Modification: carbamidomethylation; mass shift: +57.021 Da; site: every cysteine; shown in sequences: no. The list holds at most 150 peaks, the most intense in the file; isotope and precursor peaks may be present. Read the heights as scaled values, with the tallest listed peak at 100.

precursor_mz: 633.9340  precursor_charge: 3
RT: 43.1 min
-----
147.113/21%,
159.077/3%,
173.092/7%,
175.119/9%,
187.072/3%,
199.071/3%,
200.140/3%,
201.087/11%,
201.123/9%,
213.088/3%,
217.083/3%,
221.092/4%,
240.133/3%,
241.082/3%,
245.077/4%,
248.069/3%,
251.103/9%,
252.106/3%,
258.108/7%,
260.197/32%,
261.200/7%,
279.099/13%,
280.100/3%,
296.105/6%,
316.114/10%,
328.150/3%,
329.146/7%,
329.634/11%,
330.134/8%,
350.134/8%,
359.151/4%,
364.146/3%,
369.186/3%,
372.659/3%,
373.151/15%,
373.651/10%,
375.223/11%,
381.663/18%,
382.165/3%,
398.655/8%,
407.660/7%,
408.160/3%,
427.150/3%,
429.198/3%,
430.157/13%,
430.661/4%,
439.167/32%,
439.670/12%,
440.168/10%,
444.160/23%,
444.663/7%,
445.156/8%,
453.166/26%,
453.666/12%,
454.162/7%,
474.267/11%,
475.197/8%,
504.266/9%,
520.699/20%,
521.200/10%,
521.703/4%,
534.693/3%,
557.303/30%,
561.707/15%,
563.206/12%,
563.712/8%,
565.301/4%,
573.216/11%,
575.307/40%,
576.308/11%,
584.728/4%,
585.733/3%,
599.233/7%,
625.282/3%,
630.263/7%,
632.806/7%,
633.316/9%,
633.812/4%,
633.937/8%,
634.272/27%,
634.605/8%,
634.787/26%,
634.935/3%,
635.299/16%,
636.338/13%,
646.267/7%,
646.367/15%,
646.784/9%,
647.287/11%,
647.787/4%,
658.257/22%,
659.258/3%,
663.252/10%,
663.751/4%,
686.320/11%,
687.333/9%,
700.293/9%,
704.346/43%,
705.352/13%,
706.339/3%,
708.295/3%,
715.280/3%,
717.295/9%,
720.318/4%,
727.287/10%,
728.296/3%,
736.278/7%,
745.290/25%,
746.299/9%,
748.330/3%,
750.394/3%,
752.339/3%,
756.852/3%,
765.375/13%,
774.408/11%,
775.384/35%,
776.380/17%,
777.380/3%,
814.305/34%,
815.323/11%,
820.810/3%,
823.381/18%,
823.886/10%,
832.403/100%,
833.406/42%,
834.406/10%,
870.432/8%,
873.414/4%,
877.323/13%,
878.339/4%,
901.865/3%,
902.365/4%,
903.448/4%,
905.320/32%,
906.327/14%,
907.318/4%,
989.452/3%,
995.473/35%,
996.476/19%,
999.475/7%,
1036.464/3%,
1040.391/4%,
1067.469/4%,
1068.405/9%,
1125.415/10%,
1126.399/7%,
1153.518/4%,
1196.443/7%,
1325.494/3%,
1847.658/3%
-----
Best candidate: PDRCESCYGAEAEDIK
Chance of being right: 99%
Close rivals: -
Chemical formula: C76H118N22O31S2; Precursor mass error: +1.4 ppm; Intensity explained: 56%; Bond coverage: 14 of 15; Species: Homo sapiens
Annotation: [(147.113, "y1"), (173.092, "int. AE-CO"), (199.071, "int. ES-H2O"), (201.087, "int. AE"), (213.088, "b2"), (217.083, "int. ES"), (221.092, "int. YG"), (245.077, "int. ED"), (248.069, "int. SC"), (258.108, "int. GAE"), (260.197, "y2"), (261.200, "y2+i"), (316.114, "int. AED"), (329.146, "int. GAEA"), (329.634, "b5(2+)"), (330.134, "b5(2+)+i"), (364.146, "b6-H2O(2+)"), (369.186, "b3"), (373.151, "b6(2+)"), (373.651, "b6(2+)+i"), (375.223, "y3"), (429.198, "int. AEDI"), (444.160, "b7-H2O(2+)"), (444.663, "b7-H2O(2+)+i"), (445.156, "int. EAED"), (453.166, "b7(2+)"), (453.666, "b7(2+)+i"), (504.266, "y4"), (534.693, "b8(2+)"), (557.303, "y5-H2O"), (563.206, "b9(2+)"), (563.712, "b9(2+)+i"), (575.307, "y5"), (576.308, "y5+i"), (630.263, "a5"), (633.937, "precursor(3+)"), (658.257, "b5"), (659.258, "b5+i"), (663.252, "b11(2+)"), (663.751, "b11(2+)+i"), (687.333, "y6-NH3"), (704.346, "y6"), (705.352, "y6+i"), (717.295, "a6"), (727.287, "b6-H2O"), (728.296, "b6-H2O+i"), (745.290, "b6"), (746.299, "b6+i"), (775.384, "y7"), (820.810, "b14(2+)"), (832.403, "y8"), (833.406, "y8+i"), (834.406, "y8+2i"), (877.323, "a7"), (901.865, "y15(2+)"), (902.365, "y15(2+)+i"), (905.320, "b7"), (906.327, "b7+i"), (995.473, "y9"), (996.476, "y9+i"), (1040.391, "a8"), (1068.405, "b8"), (1125.415, "b9"), (1196.443, "b10"), (1325.494, "b11")]

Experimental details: Sample source (organism): Homo sapiens. Recorded for this sample: strain: NB4; material: cells; medium: RPMI-1640; method: label-free nanoLC-MS/MS, Q Exactive, Top10 HCD. Fragmentation was done with HCD.